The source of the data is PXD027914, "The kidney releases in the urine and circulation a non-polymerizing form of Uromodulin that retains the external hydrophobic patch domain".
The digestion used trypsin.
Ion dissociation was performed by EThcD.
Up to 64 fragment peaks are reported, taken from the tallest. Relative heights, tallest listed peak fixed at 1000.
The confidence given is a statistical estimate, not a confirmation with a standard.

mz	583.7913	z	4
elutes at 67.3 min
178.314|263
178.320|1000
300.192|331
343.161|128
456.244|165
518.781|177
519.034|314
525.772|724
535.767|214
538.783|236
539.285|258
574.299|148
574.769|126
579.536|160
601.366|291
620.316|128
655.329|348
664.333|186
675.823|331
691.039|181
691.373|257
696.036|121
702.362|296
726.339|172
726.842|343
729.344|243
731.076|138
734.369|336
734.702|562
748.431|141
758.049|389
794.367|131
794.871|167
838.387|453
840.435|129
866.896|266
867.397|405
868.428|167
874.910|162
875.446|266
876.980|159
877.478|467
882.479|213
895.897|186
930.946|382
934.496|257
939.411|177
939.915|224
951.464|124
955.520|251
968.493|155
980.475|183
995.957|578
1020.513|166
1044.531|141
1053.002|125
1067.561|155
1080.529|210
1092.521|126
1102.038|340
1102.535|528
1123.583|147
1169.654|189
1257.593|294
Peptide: DNIIKFEGC[Carbamidomethyl]YHGHSDSLLVK
Conf.: 0.50
Runners-up: DNILKFEGC[Carbamidomethyl]YHGHSDSLLVK (prob. 0.50)
I/L variants: identical fragment masses.
Precursor neutral mass: 2331.136 Da
Peak identities (best match): {"343.161": "b3", "456.244": "b4", "538.783": "z10++", "539.285": "z10++ isotope", "579.536": "p-NH3++++", "601.366": "c5", "620.316": "z11++", "726.339": "c12++", "729.344": "b19+++", "734.369": "z19+++", "734.702": "z19+++ isotope", "748.431": "c6", "794.871": "c13++", "838.387": "c14++", "866.896": "z15++", "867.397": "z15++ isotope", "874.910": "y15++", "877.478": "c7", "882.479": "z8", "895.897": "c15++", "930.946": "z16++", "934.496": "c8", "939.411": "c16++", "939.915": "c16++ isotope", "955.520": "y9", "995.957": "c17++", "1102.038": "c19++", "1102.535": "c19++ isotope", "1257.593": "c10"}